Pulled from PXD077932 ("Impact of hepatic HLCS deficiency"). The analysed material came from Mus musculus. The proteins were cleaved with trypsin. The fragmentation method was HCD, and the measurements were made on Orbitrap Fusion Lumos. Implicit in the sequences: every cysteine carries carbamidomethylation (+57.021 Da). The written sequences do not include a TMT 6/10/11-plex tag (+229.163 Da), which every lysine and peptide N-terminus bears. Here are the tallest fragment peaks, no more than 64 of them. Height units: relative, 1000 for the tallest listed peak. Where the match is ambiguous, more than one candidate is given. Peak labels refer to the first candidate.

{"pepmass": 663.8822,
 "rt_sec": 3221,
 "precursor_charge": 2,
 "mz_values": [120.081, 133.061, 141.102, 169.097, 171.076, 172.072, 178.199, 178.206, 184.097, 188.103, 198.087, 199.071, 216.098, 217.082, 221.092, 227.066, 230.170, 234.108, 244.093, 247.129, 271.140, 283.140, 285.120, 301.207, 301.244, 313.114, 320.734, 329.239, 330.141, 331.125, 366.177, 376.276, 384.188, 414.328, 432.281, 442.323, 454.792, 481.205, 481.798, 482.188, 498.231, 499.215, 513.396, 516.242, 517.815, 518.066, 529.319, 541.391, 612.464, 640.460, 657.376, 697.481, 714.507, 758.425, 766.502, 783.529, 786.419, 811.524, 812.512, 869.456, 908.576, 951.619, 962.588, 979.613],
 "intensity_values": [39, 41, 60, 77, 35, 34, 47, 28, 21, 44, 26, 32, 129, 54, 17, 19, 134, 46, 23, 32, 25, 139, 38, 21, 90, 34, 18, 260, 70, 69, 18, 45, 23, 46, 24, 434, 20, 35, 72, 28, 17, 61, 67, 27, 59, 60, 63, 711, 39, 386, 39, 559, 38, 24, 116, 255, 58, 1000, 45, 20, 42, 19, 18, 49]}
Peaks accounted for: {"y1 +N": 133.061, "y2 +T": 234.108, "y5 +PAN": 516.242, "b1 +V": 329.239, "b2 +I": 442.323, "b3 +V": 541.391, "b4 +V": 640.460, "b5 +G": 697.481, "b6 +N": 811.524, "b7 +P": 908.576, "b8 +A": 979.613, "y2-H2O": 216.098, "y2-NH3": 217.082, "y3-H2O": 330.141, "y3-NH3": 331.125, "y5-H2O": 498.231, "y5-NH3": 499.215, "b8-NH3": 962.588, "a1": 301.244, "a2": 414.328, "a3": 513.396, "a4": 612.464, "a6": 783.529, "a8": 951.619, "internal-PA-CO": 141.102, "internal-PA": 169.097, "internal-GN": 172.072, "internal-VGN": 271.140, "internal-NPA": 283.140, "internal-PANT": 384.188, "intact tag": 230.170}
What it could be:
1. VIVVGNPANTN (0.99)
Modified residues: only the fixed ones | Calculated monoisotopic mass: 1325.7506 Da | Share of listed intensity explained: 80% | Cleavages seen: 10 of 10 | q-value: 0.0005 | From protein: Malate dehydrogenase, cytoplasmic (Mdh1, P14152) | Position in protein: 126-136 | Order not shown by the fragments: none